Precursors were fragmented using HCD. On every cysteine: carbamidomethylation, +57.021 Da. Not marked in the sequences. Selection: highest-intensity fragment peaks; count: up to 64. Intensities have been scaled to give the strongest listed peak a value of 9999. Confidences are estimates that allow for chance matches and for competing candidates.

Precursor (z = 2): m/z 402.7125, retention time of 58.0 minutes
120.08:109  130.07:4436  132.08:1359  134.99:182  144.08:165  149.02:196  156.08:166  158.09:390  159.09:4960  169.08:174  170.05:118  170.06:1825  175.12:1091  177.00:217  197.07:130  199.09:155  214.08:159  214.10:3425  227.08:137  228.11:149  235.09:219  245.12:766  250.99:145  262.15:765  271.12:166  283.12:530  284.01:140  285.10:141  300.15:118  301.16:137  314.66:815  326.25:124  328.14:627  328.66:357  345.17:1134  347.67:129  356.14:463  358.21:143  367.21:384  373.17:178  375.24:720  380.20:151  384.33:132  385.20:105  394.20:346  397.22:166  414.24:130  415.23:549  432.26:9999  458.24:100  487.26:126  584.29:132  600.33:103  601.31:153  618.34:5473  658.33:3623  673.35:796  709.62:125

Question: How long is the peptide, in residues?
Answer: 6 residues long.

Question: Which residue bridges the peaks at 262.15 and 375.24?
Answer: The distance between the peaks is 113.09, which fits the residue mass of leucine or isoleucine (L/I), 113.08.

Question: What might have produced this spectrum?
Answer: WWGLSR, high, 99%

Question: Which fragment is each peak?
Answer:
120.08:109[n/a]  130.07:4436[n/a]  132.08:1359[n/a]  134.99:182[n/a]  144.08:165[n/a]  149.02:196[n/a]  156.08:166[n/a]  158.09:390[y1-NH3]  159.09:4960[immonium W]  169.08:174[n/a]  170.05:118[n/a]  170.06:1825[n/a]  175.12:1091[y1]  177.00:217[n/a]  197.07:130[n/a]  199.09:155[n/a]  214.08:159[n/a]  214.10:3425[n/a]  227.08:137[n/a]  228.11:149[n/a]  235.09:219[n/a]  245.12:766[y2-NH3]  250.99:145[n/a]  262.15:765[y2]  271.12:166[n/a]  283.12:530[n/a]  284.01:140[n/a]  285.10:141[n/a]  300.15:118[n/a]  301.16:137[y5-NH3^2+]  314.66:815[n/a]  326.25:124[n/a]  328.14:627[n/a]  328.66:357[n/a]  345.17:1134[a2]  347.67:129[n/a]  356.14:463[n/a]  358.21:143[y3-NH3]  367.21:384[n/a]  373.17:178[b2]  375.24:720[y3]  380.20:151[n/a]  384.33:132[n/a]  385.20:105[n/a]  394.20:346[precursor-NH3^2+]  397.22:166[n/a]  414.24:130[n/a]  415.23:549[y4-NH3]  432.26:9999[y4]  458.24:100[n/a]  487.26:126[n/a]  584.29:132[n/a]  600.33:103[y5-H2O]  601.31:153[y5-NH3]  618.34:5473[y5]  658.33:3623[n/a]  673.35:796[n/a]  709.62:125[n/a]

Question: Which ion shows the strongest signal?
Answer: Peak at m/z 432.26, assigned y4: the last 4 residues (GLSR), charge 1+.